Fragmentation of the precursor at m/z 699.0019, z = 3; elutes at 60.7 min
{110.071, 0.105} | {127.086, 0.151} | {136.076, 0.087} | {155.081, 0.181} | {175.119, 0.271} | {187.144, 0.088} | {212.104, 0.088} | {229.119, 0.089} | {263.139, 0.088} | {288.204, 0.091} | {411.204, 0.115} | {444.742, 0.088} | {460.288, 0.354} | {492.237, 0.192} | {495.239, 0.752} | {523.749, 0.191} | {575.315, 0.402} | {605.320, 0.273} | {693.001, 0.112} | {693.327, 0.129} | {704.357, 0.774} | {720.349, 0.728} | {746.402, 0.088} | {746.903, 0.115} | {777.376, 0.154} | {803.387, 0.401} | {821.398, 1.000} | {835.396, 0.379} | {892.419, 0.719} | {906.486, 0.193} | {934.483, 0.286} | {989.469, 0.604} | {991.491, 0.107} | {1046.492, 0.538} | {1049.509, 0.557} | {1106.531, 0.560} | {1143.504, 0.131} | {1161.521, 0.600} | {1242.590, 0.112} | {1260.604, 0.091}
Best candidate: RFGMLDTIDGPGMEDTALR
Estimated confidence: 0.99
Close rivals: nothing close
Elemental formula: C88H143N25O30S2; Explained intensity: 92%; Bonds covered: 14 of 18; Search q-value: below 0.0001; Observed mass: 2093.984 Da
Matched peaks: y1 = 175.119; y2 = 288.204; y4 = 460.288; y5 = 575.315; y6 = 704.357; y7 = 835.396; y8 = 892.419; y9 = 989.469; y9^2 = 495.239; y10 = 1046.492; y10^2 = 523.749; y11 = 1161.521; b4 = 492.237; b5 = 605.320; b6 = 720.349; b7 = 821.398; b7^2 = 411.204; b8 = 934.483; b9 = 1049.509; b10 = 1106.531; b12 = 1260.604; y11-H2O = 1143.504; b7-H2O = 803.387; b12-H2O = 1242.590; a8 = 906.486; precursor-H2O^3 = 693.001; precursor-NH3^3 = 693.327; GP-CO internal = 127.086; GP internal = 155.081; GPG internal = 212.104; LD internal = 229.119

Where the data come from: Organisms in this study: Homo sapiens and Mus musculus. The sample: strain: C57BL/6; material: cerebellum; genotype: Sacs knockout; extract: whole tissue lysate (8 M urea); method: Orbitrap Exploris 480. The protease here was trypsin. Fragmented by HCD.